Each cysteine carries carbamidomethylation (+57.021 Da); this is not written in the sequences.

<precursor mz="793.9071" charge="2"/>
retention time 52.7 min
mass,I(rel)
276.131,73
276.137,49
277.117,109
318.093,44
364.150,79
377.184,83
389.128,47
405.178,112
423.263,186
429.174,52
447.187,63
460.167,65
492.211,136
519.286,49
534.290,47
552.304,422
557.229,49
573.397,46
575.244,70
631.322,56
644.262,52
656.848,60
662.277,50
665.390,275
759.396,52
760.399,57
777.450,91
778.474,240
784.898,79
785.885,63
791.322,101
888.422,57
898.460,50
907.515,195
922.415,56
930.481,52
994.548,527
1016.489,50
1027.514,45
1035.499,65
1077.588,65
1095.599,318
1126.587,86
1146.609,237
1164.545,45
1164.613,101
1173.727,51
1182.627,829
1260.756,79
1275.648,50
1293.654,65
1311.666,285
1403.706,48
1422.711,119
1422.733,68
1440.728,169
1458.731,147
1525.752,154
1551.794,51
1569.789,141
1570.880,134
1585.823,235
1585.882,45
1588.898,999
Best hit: GAFESTSELIEYLK
Confidence: firm, 99%
Competing matches: none in contention
Formula: C72H111N15O25; Calculated mass: 1585.7876 Da; Organism: Chryseobacterium nematophagum; Observed mass: 1585.800 Da; Residues the ladder does not order: G1-A2, Y12-K14
Ion assignments:
- b3, 276.14
- internal FE, 277.12
- internal FES, 364.15
- a4, 377.18
- b4, 405.18
- y3, 423.26
- b5, 492.21
- internal LIEY, 519.29
- y4-H2O, 534.29
- y4, 552.30
- b6-H2O, 575.24
- b7-H2O, 662.28
- y5, 665.39
- y6, 778.47
- prec-H2O++, 784.90
- b8-H2O, 791.32
- y7, 907.52
- b9, 922.42
- y8, 994.55
- b10, 1035.50
- y9-H2O, 1077.59
- y9, 1095.60
- b11, 1164.55
- y10-H2O, 1164.61
- y10, 1182.63
- y11-H2O, 1293.65
- y11, 1311.67
- y12-H2O, 1440.73
- y12, 1458.73

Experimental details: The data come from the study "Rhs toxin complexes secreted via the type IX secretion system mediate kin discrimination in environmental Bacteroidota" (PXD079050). This one is from Chryseobacterium nematophagum. Sample details: material: culture supernatant (secreted proteins); time: overnight culture; extract: TCA precipitation. Enzyme: trypsin. Data acquired on timsTOF HT.